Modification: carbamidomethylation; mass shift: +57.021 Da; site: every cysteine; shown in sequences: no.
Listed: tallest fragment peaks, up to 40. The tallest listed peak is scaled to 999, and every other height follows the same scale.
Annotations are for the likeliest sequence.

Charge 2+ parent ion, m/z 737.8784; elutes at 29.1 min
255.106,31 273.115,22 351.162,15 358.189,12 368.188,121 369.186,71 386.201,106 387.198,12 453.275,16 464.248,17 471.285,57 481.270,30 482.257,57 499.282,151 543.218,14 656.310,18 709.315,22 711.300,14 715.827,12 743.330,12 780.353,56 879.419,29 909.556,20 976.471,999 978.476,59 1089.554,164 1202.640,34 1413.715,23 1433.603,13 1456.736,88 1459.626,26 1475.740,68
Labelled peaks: 709.315: y6, 780.353: y7, 879.419: y8, 976.471: y9, 1089.554: y10, 1202.640: y11, 273.115: b3, 386.201: b4, 499.282: b5, 255.106: b3-H2O, 368.188: b4-H2O, 481.270: b5-H2O, 482.257: b5-NH3, 543.218: int(PVACD)
Best candidate: NGTLIPVACDISSK
How sure: 90%
Also possible: -
Molecular formula: C62H107N17O22S | Error: -5.1 ppm | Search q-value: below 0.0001 | Protein: NAD(P)-binding protein (PDIGIT_LOCUS13728, A0A9W4XR40) | Precursor neutral mass: 1473.742 Da | Order not shown by the fragments: N1-T3, C9-K14

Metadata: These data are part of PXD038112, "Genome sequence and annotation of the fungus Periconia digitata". Taxon: Periconia digitata. Recorded for this sample: strain: Y3 (CNCM I-4278); material: mycelium. Proteins were subjected to digestion with trypsin. Instrument for these spectra: timsTOF Pro.